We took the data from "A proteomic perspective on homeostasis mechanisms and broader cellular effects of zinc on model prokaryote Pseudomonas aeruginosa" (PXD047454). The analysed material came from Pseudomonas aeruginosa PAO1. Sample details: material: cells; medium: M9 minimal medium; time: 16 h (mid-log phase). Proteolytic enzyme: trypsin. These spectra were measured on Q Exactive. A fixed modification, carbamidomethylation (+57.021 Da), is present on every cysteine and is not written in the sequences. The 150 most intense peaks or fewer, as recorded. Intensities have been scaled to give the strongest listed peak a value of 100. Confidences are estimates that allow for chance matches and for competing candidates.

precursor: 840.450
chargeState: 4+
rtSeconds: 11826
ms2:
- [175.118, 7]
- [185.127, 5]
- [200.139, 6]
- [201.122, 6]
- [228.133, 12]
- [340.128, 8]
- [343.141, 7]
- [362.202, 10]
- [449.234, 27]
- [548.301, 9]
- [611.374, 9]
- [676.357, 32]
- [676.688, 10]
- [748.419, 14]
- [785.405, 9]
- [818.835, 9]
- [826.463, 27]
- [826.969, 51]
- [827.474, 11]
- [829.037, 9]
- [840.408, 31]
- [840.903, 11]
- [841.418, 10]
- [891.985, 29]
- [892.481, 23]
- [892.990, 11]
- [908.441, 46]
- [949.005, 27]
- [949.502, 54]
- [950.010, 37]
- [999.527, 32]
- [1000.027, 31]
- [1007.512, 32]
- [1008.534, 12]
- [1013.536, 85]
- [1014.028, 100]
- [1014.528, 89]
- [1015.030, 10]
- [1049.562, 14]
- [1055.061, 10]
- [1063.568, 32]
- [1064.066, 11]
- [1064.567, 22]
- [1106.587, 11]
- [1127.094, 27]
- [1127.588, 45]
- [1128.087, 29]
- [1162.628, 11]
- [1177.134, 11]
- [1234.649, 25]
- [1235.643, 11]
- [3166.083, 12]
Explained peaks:
362.202: y3+
449.234: y4+
548.301: y5+
748.419: y7+
908.441: y8+
1007.512: y9+
1106.587: y10+
1234.649: y11+
611.374: b10++
826.463: b14++
891.985: b15++
949.005: b16++
1013.536: b17++
1127.094: b19++
200.139: int(VQ-CO)
201.122: int(TV)
228.133: int(VQ)
826.969: b14++ isotope
827.474: b14++ 2nd isotope
892.481: b15++ isotope
892.990: b15++ 2nd isotope
949.502: b16++ isotope
950.010: b16++ 2nd isotope
1127.588: b19++ isotope
1128.087: b19++ 2nd isotope
1235.643: y11+ isotope
Leading candidate: LIDRPIRPLFPEGFMNEVQVVCTVVSTNK, 0.90
Modified residues: only the fixed ones; Molecular formula: C150H244N40O43S2; Backbone bonds with an ion: 13 of 28; Order taken from the database: L1-F10, P11-F14, T23-V24, T27-K29